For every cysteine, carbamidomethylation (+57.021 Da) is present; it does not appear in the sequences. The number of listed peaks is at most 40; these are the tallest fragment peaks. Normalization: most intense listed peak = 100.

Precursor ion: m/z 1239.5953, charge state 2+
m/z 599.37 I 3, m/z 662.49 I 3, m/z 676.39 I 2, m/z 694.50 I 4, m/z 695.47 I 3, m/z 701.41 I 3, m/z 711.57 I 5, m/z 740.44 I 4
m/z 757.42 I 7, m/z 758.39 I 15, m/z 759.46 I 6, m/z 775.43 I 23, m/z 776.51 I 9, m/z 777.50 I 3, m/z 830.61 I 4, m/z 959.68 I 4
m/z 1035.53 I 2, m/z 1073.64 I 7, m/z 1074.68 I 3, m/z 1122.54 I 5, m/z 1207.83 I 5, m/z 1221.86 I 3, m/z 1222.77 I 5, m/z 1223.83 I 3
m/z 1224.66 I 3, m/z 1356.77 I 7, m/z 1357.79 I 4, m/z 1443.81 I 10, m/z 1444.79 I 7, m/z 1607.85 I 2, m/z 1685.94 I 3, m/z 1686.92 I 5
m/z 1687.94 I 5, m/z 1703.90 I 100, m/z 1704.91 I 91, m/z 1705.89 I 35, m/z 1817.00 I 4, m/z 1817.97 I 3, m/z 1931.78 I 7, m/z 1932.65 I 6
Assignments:
* 1703.90 = y_15
* 1704.91 = y_15 13C
* 775.43 = b_7
* 758.39 = b_7-NH3
* 1443.81 = y_13
* 776.51 = b_7 13C
* 757.42 = b_7-H2O
* 1073.64 = y_9
* 1356.77 = y_12
* 1444.79 = y_13 13C
* 759.46 = b_7-NH3 13C
* 1687.94 = y_15-NH3 13C
* 1686.92 = y_15-NH3
* 1122.54 = b_10
* 830.61 = y_7
* 1357.79 = y_12 13C
* 1817.00 = y_16
* 959.68 = y_8
* 701.41 = y_6
* 1074.68 = y_9 13C
* 662.49 = b_6
* 1817.97 = y_16 13C
* 1224.66 = y_11-NH3
* 1685.94 = y_15-H2O
* 1035.53 = b_9
Possible identities:
1. AM[Oxidation]DTLNIPYSDPANEENSLLVR, 90%
Modified residues: oxidation on M2
Formula: C105H168N28O39S
Intensity explained: 78%
Bond coverage: 8 of 21
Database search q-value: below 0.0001
Protein match: Guanine nucleotide-binding protein subunit alpha (CGI_10011708, K1QAV0)
Location: 87-108
Protein's organism: Magallana gigas
Order not shown by the fragments: A1-N6, P8-Y9, D11-A13, N17-R22

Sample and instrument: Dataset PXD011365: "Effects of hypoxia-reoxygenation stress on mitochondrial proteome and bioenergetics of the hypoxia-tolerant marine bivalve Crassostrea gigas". Taxonomy: Magallana gigas. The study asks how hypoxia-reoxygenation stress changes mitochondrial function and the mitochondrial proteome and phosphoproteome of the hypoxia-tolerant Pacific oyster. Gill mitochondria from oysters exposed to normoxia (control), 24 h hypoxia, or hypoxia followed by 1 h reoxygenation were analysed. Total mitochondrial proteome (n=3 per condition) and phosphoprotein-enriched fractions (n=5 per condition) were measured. Recorded for this sample: material: gill mitochondria; extract: phosphoprotein-enriched mitochondrial proteins. The peptides result from digestion with trypsin. Fragmentation mode: CID. Fragment tolerance: 0.5 m/z.